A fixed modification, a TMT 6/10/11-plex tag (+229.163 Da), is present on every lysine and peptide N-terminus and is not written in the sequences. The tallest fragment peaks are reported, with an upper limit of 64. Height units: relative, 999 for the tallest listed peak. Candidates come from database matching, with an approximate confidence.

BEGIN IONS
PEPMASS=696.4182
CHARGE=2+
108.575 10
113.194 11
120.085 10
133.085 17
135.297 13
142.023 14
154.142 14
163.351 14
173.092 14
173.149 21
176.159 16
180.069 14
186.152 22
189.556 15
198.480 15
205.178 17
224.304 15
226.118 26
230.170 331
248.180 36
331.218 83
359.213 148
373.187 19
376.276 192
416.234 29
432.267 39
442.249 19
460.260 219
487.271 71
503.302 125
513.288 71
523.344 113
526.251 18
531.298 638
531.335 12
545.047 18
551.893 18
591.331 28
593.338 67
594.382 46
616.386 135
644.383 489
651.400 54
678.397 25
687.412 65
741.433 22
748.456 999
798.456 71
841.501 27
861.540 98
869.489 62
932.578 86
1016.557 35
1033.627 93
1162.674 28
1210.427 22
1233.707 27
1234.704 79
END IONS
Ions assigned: y1 (376.276), y2 (523.344), y3 (594.382), y4 (651.400), y5 (748.456), y6 (861.540), y7 (932.578), y8 (1033.627), b1 (359.213), b2 (460.260), b3 (531.298), b4 (644.383), b5 (741.433), b6 (798.456), b7 (869.489), b8 (1016.557), b2-H2O (442.249), b3-H2O (513.288), a1 (331.218), a2 (432.267), a3 (503.302), a4 (616.386), a7 (841.501), p-H2O++ (687.412), internal TA (173.092), internal PGA (226.118), internal PGAF (373.187), intact tag (230.170)
Sequence: ETALPGAFK (very high)
Molecular formula: C59[13C]8H108N12[15N]2O17
Precursor error: -0.5 ppm
Backbone bonds with an ion: 8 of 8
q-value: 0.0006
Source protein: Myosin-9 (MYH9, Q258K2)
Protein positions: 629-637
Measured neutral mass: 1390.822 Da
Termini: one end was not made by the enzyme
Stretches of unproven order: none

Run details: The sample is from Canis lupus familiaris. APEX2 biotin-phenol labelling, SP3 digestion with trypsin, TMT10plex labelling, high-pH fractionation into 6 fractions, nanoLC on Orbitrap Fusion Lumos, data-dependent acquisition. Recorded for this sample: strain: MDCK-II. The enzyme used for digestion was trypsin. The mass spectrometer used for acquisition was Orbitrap Fusion Lumos.